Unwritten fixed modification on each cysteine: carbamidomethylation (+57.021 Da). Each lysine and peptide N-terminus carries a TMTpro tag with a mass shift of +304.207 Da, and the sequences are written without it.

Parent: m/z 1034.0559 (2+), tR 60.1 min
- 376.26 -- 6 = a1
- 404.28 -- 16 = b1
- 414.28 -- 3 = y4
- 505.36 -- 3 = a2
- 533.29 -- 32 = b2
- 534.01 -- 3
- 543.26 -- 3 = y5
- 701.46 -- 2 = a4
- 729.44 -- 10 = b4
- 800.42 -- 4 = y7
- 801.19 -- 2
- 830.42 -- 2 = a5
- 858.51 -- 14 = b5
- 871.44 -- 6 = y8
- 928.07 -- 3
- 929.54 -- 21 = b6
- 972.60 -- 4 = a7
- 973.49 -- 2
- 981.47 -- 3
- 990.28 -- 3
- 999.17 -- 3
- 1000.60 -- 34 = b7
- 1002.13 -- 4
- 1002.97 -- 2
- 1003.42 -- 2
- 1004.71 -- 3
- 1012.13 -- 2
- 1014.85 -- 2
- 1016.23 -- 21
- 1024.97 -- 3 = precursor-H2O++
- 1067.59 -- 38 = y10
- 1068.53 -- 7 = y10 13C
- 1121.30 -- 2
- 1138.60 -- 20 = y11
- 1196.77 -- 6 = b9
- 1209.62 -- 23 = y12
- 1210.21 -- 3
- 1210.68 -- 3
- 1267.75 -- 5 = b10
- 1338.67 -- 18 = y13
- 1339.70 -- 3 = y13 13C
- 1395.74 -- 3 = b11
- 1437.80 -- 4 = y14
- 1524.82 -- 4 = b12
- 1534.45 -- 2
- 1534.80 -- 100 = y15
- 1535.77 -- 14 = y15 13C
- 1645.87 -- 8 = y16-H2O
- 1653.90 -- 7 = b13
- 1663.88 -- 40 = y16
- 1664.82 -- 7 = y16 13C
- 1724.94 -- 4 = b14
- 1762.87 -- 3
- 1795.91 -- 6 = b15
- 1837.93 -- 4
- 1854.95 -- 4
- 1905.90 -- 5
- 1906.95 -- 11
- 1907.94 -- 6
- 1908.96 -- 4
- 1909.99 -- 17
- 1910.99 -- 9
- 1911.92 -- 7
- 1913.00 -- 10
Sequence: VEPVEAAPVAQEEAAPR
Conf.: high, 99%
Modifications: only the fixed ones; Calculated monoisotopic mass: 2066.0969 Da; Matched intensity: 77%; Source protein: Ribonuclease E (KY5_2715c, A0A291Q8D8); Taxon: Streptomyces formicae; Observed mass: 2066.097 Da; Order not shown by the fragments: P8-V9, P16-R17

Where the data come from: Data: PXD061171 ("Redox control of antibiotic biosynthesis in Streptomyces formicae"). Source organism: Streptomyces formicae. The proteins had been digested by trypsin. Precursors were fragmented using CID; instrument: Orbitrap Eclipse. Fragments were measured at unit resolution, so match them within 0.5 m/z.